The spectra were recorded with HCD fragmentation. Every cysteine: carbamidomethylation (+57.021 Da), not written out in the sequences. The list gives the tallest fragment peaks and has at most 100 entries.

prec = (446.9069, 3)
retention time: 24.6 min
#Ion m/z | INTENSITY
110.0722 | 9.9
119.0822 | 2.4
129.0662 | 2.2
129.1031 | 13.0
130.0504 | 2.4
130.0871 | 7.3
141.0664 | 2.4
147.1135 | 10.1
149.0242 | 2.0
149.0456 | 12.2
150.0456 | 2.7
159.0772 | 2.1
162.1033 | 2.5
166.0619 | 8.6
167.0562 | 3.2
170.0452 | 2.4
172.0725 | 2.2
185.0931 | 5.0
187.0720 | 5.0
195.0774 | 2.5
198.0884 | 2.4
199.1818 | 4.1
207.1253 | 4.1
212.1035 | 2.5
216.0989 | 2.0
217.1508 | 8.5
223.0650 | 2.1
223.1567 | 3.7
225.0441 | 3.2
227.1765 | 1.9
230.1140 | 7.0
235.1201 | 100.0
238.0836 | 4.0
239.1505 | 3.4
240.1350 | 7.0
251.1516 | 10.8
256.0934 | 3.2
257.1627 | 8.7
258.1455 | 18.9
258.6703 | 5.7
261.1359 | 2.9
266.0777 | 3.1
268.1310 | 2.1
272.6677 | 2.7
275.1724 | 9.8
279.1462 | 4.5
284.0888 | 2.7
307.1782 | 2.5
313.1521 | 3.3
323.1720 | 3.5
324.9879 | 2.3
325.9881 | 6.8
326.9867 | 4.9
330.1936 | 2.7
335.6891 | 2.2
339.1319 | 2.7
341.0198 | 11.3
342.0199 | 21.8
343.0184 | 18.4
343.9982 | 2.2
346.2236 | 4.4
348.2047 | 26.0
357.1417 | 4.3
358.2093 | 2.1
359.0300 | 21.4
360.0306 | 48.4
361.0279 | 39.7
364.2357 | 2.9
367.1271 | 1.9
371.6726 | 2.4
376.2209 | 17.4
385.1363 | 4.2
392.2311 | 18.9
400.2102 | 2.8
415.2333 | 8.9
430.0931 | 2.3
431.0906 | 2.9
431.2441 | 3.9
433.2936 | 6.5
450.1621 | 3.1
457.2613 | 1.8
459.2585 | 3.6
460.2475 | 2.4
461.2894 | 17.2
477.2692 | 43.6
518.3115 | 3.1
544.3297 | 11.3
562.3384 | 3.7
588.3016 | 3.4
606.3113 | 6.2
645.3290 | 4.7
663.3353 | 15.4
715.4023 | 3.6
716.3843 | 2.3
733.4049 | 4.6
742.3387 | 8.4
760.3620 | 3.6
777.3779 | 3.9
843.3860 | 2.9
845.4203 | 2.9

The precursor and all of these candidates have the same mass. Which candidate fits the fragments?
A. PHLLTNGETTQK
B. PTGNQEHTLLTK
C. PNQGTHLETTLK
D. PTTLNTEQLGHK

Which one? A, PHLLTNGETTQK. Count the b and y ions that match: 12 for A, 1 for B, 2 for C and 1 for D.

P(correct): 99%
Ion assignments:
- y1, 147.11
- y2, 275.17
- y3, 376.22
- y4, 477.27
- y5, 606.31
- y6, 663.34
- y7, 777.38
- b2, 235.12
- b3, 348.20
- b4, 461.29
- b5, 562.34
- b7, 733.40
- y1-H2O, 129.10
- y1-NH3, 130.09
- y2-H2O, 257.16
- y2-NH3, 258.15
- y3-H2O, 358.21
- y4-H2O, 459.26
- y4-NH3, 460.25
- y5-H2O, 588.30
- y6-H2O, 645.33
- b3-H2O, 330.19
- b5-H2O, 544.33
- b5-H2O²⁺, 272.67
- b8-NH3, 845.42
- a2, 207.13
- a4, 433.29
- GE-CO internal, 159.08
- NG internal, 172.07
- GE internal, 187.07
- TN-H2O internal, 198.09
- LL-CO internal, 199.18
- TQ-H2O internal, 212.10
- TN internal, 216.10
- HL-CO internal, 223.16
- LL internal, 227.18
- TQ internal, 230.11
- HL internal, 251.15
- HLL internal, 364.24
- Imm-H, 110.07